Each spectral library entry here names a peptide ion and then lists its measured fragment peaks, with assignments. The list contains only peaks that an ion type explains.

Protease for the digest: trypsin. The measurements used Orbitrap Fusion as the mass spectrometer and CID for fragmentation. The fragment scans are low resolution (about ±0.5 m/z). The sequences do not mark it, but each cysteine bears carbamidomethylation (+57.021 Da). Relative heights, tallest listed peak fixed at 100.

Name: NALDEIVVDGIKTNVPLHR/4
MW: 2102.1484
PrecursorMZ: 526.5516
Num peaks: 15
186.11 4 b2+
299.20 5 b3+
414.29 3 b4+
483.53 12 y13+++
522.29 3 y4+
568.02 5 y10++
602.63 46 y16+++
625.58 9 y11++ or b12-H2O++
640.41 100 y17+++
656.33 3 b6+
675.19 15 y12++
724.40 4 y13++
755.44 2 b7+
756.35 1 b7+ isotope
780.99 2 y14++
Match confidence: 0.99